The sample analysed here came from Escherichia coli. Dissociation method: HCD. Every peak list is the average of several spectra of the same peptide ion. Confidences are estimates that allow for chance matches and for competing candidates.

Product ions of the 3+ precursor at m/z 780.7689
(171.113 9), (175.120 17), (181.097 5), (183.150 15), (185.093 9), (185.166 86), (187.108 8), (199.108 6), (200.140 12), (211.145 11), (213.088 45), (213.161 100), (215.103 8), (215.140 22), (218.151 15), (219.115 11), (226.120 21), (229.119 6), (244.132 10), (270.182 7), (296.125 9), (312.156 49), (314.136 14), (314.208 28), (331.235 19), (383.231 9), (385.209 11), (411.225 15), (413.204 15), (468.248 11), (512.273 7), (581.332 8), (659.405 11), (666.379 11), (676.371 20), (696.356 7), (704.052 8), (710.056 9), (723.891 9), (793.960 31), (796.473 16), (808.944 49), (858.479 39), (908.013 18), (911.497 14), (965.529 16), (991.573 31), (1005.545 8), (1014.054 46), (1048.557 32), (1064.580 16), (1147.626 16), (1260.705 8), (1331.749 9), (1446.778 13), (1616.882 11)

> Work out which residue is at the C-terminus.
Lysine (K).

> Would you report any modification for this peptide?
Nope.

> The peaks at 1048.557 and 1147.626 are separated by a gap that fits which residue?
The gap amounts to 99.069; the matching residue is valine (V) at residue mass 99.068.

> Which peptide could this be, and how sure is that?
VLTPDVVGIDALVHDHQTVLAK - 0.99

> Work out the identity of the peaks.
171.113 is internal GI, 181.097 is internal TP-H2O, 185.093 is internal PD-CO, 185.166 is a2, 187.108 is internal DV-CO, 199.108 is internal TP, 200.140 is y2-H2O, 213.088 is internal PD, 213.161 is b2, 215.103 is internal DV, 215.140 is internal LT, 218.151 is y2, 229.119 is internal ID, 270.182 is internal VGI, 296.125 is internal TPD-H2O, 312.156 is internal PDV, 314.136 is internal TPD, 314.208 is b3, 331.235 is y3, 385.209 is internal VGID, 411.225 is internal PDVV, 413.204 is internal TPDV, 468.248 is internal PDVVG, 581.332 is internal PDVVGI, 659.405 is y6, 666.379 is y12++, 676.371 is y19+++, 710.056 is y20+++, 723.891 is y13++, 796.473 is y7, 808.944 is y15++, 858.479 is y16++, 908.013 is y17++, 911.497 is y8, 965.529 is y18++, 1005.545 is b19++, 1014.054 is y19++, 1048.557 is y9, 1064.580 is y20++, 1147.626 is y10, 1260.705 is y11, 1331.749 is y12, 1446.778 is y13, 1616.882 is y15